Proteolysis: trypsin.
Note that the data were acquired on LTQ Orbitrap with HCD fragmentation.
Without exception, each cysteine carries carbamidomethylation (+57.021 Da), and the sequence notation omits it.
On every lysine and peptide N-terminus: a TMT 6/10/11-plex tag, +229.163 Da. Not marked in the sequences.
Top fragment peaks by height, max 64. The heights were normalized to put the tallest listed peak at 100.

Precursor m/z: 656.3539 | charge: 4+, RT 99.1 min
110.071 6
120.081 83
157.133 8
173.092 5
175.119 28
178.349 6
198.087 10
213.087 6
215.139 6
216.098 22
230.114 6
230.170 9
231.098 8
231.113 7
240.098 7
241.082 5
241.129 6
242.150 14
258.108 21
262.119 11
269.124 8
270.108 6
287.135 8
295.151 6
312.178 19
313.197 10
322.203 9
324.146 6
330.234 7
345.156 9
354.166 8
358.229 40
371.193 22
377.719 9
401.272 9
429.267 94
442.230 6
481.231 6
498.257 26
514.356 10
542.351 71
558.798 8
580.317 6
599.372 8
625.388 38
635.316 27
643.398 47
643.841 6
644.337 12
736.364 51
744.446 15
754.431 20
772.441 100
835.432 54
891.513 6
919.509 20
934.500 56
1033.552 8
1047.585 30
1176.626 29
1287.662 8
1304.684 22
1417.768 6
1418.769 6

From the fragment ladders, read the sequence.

The precursor ion at m/z 656.3539 carries charge 4+, so its neutral mass is 2621.386 Da.

From the C-terminus, the y series, with water plus one proton (19.018) as its origin:
y1 175.119: +156.101 = R
y2 312.178: +137.059 = H
y3 498.257: +186.079 = W
y4 635.316: +137.059 = H
y5 736.364: +101.048 = T
y6 835.432: +99.068 = V
y7 934.500: +99.068 = V
y8 1047.585: +113.085 = L/I
y9 1176.626: +129.041 = E
y10 1304.684: +128.058 = Q
y11 1417.768: +113.084 = L/I
Delta (MH+ - last y): 1204.63 = a gap that this step does not resolve

Reading the b ions from the N-terminus, with a proton (1.007) as the start:
b1 358.229: +357.222 = Q with the terminal +229.16
b2 429.267: +71.038 = A
b3 542.351: +113.084 = L/I
b4 643.398: +101.047 = T
b5 772.441: +129.043 = E
b6 919.509: +147.068 = F
b7 1033.552: +114.043 = N

Between the cleavages of b 1033.552 and y 1417.768, by the precursor mass: 172.08 = possibly A + T (order not shown)

Putting the steps together: QALTEFN[172.08 Da]LQELVVTHWHR. This is not a full sequence. I and L are not distinguished.

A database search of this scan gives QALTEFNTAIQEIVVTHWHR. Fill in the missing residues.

172.08: TA, 172.085 by calculation
Its calculated mass is 2621.392 Da, and the precursor gives 2621.386.

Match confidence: almost certain
Peaks accounted for: 175.12: y(1); 312.18: y(2); 498.26: y(3); 635.32: y(4); 736.36: y(5); 835.43: y(6); 934.50: y(7); 1047.59: y(8); 1176.63: y(9); 1304.68: y(10); 1417.77: y(11); 358.23: b(1); 429.27: b(2); 542.35: b(3); 643.40: b(4); 772.44: b(5); 919.51: b(6); 1033.55: b(7); 295.15: y(2)-NH3; 481.23: y(3)-NH3; 1287.66: y(10)-NH3; 643.84: y(10)-H2O^2+; 644.34: y(10)-NH3^2+; 625.39: b(4)-H2O; 754.43: b(5)-H2O; 330.23: a(1); 401.27: a(2); 514.36: a(3); 744.45: a(5); 891.51: a(6); 173.09: internal TA; 198.09: internal NT-H2O; 213.09: internal TE-H2O; 215.14: internal LT; 216.10: internal NT; 230.11: internal QE-CO; 231.10: internal TE; 240.10: internal QE-H2O; 242.15: internal IQ; 258.11: internal QE; 262.12: internal FN; 269.12: internal NTA-H2O; 287.14: internal NTA; 324.15: internal HW; 371.19: internal IQE; 442.23: internal AIQE; 110.07: H immonium; 120.08: F immonium; 230.17: cleaved tag; 1418.77: y(11) M+1